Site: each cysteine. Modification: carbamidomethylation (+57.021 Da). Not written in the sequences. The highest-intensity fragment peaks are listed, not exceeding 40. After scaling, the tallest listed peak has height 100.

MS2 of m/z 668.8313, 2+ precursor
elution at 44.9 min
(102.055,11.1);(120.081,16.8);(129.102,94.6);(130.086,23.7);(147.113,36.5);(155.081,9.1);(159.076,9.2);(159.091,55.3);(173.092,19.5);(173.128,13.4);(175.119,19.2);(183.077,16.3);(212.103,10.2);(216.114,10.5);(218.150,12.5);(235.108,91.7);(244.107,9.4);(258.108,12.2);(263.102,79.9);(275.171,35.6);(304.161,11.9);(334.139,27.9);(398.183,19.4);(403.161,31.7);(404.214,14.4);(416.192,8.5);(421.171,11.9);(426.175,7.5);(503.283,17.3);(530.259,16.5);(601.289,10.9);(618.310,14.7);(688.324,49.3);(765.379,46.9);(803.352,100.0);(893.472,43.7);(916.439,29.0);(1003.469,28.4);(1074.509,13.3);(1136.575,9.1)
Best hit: EAGWKFDVEGAK, 99%
Modifications: none; Calculated mass: 1335.6459 Da; Precursor error: +1.6 ppm; Matched intensity: 45%
Assignments: a(1) at 102.055 | immonium F at 120.081 | y(1)-H2O at 129.102 | y(1)-NH3 at 130.086 | y(1) at 147.113 | immonium W at 159.091 | a(2) at 173.092 | b(2)-H2O at 183.077 | y(2) at 218.150 | b(3) at 258.108 | y(3) at 275.171 | y(4) at 404.214 | b(4)-H2O at 426.175 | y(5) at 503.283 | y(6)-NH3 at 601.289 | y(6) at 618.310 | y(7) at 765.379 | y(8) at 893.472 | y(10) at 1136.575
Probably co-isolated: DFASIDSAPEER, 2+, precursor 668.80. Ions: y(1) at 175.119 | b(2) at 263.102 | y(2) at 304.161 | b(3) at 334.139 | b(4) at 421.171 | y(4) at 530.259 | y(6) at 688.324 | y(7) at 803.352 | y(8) at 916.439 | y(9) at 1003.469 | y(10) at 1074.509

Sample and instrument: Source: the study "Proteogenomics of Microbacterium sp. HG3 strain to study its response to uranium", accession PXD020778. The sample is from Microbacterium sp. Conditions of this sample: strain: HG3. Proteolysis: trypsin. Tandem mass spectra were obtained on Q Exactive HF.